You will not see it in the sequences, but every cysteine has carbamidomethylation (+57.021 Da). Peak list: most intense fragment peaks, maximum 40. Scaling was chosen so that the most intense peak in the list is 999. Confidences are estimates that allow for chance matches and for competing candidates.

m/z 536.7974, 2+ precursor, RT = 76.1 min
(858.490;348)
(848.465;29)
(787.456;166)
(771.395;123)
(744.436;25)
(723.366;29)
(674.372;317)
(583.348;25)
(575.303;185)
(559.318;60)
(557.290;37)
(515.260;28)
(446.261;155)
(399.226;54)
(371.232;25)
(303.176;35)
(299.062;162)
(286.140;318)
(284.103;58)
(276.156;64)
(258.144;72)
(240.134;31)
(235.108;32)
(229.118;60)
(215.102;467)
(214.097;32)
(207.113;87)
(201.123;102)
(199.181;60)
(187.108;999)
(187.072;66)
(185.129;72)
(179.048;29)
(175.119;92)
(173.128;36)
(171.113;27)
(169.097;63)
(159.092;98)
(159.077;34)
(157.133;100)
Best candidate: DVALVEGLEK - near certain, 99%
Explained intensity: 76%
Bond coverage: 6 of 9
Neutral mass: 1071.580 Da
Explained peaks: y2 at 276.16 | y4 at 446.26 | y5 at 575.30 | y6 at 674.37 | y7 at 787.46 | y8 at 858.49 | b2 at 215.10 | b3 at 286.14 | b4 at 399.23 | y3-18 at 371.23 | y5-18 at 557.29 | a2 at 187.11 | a3 at 258.14 | AL-28 internal at 157.13 | EG-28 internal at 159.08 | VA internal at 171.11 | AL internal at 185.13 | EG internal at 187.07 | VE-28 internal at 201.12 | VE internal at 229.12

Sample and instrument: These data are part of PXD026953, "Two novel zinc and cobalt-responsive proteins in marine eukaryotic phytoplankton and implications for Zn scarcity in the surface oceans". Sample details: organism: Thalassiosira pseudonana; strain: CCMP1335; material: whole cells; treatment: cobalt added (no zinc); time: log phase; medium: EDTA-buffered trace metal seawater medium. Peptides were produced with trypsin as the protease. Instrument = Q Exactive.